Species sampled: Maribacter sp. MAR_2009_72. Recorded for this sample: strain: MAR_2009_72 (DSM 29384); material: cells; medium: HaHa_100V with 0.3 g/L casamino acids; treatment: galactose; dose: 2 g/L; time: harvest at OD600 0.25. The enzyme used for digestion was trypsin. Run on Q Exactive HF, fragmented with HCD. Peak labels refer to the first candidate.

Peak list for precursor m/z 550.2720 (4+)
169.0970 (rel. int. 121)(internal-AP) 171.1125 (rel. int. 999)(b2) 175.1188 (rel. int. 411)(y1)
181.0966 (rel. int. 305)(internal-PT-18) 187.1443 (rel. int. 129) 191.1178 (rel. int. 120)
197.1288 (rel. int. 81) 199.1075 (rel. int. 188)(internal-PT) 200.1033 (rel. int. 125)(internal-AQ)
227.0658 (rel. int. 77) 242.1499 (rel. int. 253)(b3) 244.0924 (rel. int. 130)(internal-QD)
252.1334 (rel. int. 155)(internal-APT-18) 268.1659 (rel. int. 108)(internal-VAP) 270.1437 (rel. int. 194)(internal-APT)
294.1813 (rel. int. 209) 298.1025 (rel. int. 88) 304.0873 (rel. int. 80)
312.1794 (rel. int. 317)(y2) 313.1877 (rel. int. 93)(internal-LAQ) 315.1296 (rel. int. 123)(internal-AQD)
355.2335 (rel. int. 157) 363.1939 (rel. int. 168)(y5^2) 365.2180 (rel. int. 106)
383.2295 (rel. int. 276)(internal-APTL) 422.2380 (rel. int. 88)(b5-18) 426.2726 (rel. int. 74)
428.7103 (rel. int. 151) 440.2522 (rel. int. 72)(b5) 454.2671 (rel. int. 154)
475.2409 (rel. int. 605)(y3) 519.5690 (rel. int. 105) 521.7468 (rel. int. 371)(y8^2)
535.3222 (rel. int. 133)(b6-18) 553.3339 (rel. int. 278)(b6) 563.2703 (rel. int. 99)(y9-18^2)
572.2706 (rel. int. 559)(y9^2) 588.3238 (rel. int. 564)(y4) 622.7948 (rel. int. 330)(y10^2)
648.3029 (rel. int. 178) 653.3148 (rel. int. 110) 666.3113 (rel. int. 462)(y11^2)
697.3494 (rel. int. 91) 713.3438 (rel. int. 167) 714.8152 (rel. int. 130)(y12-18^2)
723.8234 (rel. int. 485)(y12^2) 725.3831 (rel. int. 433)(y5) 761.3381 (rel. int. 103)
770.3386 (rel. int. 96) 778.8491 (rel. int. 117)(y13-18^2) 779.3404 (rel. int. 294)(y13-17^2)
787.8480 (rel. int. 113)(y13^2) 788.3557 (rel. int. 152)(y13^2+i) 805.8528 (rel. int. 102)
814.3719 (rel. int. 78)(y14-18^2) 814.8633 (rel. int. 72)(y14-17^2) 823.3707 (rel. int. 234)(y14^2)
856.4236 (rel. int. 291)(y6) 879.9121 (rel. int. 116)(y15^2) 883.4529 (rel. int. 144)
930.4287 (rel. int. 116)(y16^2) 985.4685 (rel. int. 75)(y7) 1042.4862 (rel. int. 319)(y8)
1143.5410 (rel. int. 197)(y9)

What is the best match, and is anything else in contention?
AVAPTLAQDSTTGEMHLYHR, confident, 99%

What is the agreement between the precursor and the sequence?
theoretical_mz=550.2719; error=+0.1 ppm.

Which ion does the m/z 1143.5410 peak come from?
The annotation at m/z 1143.5410 is y9, which stands for the last 9 residues (TGEMHLYHR), charge 1+.

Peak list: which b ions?
b2, b3, b5 and b6.

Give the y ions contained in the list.
y1, y2, y3, y4, y5, y6, y7, y8, y9, y10, y11, y12, y13, y14, y15 and y16.